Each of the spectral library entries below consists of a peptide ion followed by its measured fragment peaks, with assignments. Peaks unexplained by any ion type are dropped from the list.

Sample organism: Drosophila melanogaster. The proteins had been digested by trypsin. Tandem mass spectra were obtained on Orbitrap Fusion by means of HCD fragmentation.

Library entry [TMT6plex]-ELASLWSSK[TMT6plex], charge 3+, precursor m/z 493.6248
(159.092 m/z, 976) "immonium W"
(230.170 m/z, 200) "tag ion"
(331.217 m/z, 41) "a1"
(359.212 m/z, 189) "b1"
(360.200 m/z, 40) "y4-NH3++"
(376.275 m/z, 302) "y1"
(444.301 m/z, 47) "a2"
(445.296 m/z, 26) "y2-H2O"
(463.307 m/z, 538) "y2"
(472.296 m/z, 230) "b2"
(515.339 m/z, 43) "a3"
(532.329 m/z, 52) "y3-H2O"
(543.333 m/z, 423) "b3"
(550.339 m/z, 974) "y3"
(602.371 m/z, 125) "a4"
(612.355 m/z, 440) "b4-H2O"
(630.365 m/z, 999) "b4"
(715.455 m/z, 161) "a5"
(725.439 m/z, 205) "b5-H2O"
(736.419 m/z, 180) "y4"
(743.450 m/z, 331) "b5"
P(correct): 99%